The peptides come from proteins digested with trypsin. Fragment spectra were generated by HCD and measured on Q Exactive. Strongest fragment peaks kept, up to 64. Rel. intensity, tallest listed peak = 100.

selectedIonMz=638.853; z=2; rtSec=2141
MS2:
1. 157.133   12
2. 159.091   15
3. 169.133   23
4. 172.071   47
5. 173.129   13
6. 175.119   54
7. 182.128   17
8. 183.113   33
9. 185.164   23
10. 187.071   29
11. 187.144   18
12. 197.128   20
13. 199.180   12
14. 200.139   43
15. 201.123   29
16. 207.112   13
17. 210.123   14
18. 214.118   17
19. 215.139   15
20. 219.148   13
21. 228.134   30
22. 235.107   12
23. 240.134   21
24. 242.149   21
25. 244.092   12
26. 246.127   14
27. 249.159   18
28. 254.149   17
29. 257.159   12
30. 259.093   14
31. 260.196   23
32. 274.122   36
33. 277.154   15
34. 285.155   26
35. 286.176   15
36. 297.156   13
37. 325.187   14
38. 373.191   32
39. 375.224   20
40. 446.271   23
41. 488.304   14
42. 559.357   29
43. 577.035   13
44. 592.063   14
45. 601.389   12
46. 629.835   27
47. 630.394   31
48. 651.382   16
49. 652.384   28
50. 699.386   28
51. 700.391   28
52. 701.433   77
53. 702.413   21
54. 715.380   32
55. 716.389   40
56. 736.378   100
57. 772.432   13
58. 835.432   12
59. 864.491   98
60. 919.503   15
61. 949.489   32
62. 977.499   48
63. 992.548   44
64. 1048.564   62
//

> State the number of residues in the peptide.
Residue count: 12.

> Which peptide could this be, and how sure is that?
GNLQYAALSALR (99%)

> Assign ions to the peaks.
864.491 → y(8)
701.433 → y(7)
175.119 → y(1)
172.071 → b(2)
992.548 → y(9)
630.394 → y(6)
559.357 → y(5)
285.155 → b(3)
446.271 → y(4)
257.159 → a(3)

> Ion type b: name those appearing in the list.
b2 and b3.